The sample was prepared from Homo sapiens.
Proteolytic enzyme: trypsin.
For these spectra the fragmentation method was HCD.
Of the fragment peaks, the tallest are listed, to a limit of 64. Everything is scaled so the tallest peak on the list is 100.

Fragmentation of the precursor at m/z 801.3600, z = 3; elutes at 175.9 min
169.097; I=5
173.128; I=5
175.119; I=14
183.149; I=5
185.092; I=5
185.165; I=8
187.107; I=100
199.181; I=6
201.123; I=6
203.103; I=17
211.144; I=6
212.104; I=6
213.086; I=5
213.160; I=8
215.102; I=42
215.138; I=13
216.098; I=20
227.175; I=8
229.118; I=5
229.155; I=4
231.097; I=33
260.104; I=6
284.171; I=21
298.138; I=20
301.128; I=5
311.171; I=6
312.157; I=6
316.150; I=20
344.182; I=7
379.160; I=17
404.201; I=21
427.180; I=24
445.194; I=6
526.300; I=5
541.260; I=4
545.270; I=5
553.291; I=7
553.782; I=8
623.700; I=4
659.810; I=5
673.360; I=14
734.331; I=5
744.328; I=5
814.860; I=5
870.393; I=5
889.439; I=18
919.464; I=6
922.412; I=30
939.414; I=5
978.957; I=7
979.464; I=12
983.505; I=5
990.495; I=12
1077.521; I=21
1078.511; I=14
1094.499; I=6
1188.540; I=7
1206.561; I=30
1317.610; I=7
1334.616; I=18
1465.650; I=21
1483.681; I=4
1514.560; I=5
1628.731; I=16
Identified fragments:
- 284.171: y2
- 526.300: y4
- 673.360: y5
- 889.439: y7
- 990.495: y8
- 1077.521: y9
- 1206.561: y10
- 1334.616: y11
- 1465.650: y12
- 1628.731: y13
- 814.860: y13++
- 922.412: y15++
- 978.957: y16++
- 215.102: b2
- 316.150: b3
- 445.194: b4
- 1188.540: y10-H2O
- 1317.610: y11-NH3
- 870.393: y14-NH3++
- 298.138: b3-H2O
- 427.180: b4-H2O
- 187.107: a2
- 173.128: internal-VT-CO
- 201.123: internal-VT
- 203.103: internal-TE-CO
- 213.086: internal-TE-H2O
- 216.098: internal-SQ
- 231.097: internal-TE
- 260.104: internal-MQ
- 344.182: internal-TEL
- 379.160: internal-SQY
- 979.464: y16++ isotope
Hits:
1. DVTELSQYMQESTSEFLEHK selected as M+1, probability 85%
Formula: C103H157N25O39S
Monoisotopic mass: 2400.0791 Da
Explained intensity: 73%
Bond coverage: 14 of 19
Organism: Homo sapiens
Neutral mass: 2401.058 Da (M+1 peak)
Residues the ladder does not order: D1-V2, S6-Q7, S14-E15, L17-E18, H19-K20